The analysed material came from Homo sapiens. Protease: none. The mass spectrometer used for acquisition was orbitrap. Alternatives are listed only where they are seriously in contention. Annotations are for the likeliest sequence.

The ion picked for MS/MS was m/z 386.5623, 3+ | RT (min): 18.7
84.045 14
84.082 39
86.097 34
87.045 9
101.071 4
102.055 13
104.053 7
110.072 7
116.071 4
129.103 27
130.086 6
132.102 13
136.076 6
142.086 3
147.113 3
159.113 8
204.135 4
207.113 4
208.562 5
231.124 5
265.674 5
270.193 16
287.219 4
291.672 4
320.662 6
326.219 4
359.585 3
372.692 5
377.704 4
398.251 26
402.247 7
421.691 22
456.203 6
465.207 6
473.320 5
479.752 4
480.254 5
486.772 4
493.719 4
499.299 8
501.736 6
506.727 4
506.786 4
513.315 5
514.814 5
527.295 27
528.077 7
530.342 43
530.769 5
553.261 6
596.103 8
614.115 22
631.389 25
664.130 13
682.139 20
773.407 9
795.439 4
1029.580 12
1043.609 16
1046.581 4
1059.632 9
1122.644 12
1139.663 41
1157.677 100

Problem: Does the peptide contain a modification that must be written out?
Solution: No.

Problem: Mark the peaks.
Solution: [(147.113, "y1 +K"), (204.135, "y2 +G"), (473.320, "y4 +LR"), (530.342, "y5 +G"), (265.674, "y5²⁺"), (631.389, "y6 +T"), (270.193, "b2 +RL"), (398.251, "b3 +Q"), (527.295, "b4 +E"), (129.103, "y1-H2O"), (130.086, "y1-NH3"), (513.315, "y5-NH3"), (499.299, "a4"), (1157.677, "precursor"), (84.045, "Imm-E-H2O"), (84.082, "Imm-K-NH3"), (86.097, "Imm-L/I"), (101.071, "Imm-Q"), (102.055, "Imm-E")]

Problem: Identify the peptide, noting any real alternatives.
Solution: RLQETGLRGK
Estimated confidence: firm, 99%

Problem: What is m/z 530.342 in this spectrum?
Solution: The ion observed at m/z 530.342 is y5. It represents the last 5 residues (GLRGK), charge 1+.

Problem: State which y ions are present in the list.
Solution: y1, y2, y4, y5 and y6.

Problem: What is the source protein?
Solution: Histone deacetylase 4 (HDAC4, P56524), residues 688 to 697.

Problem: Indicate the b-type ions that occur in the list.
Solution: b2, b3 and b4.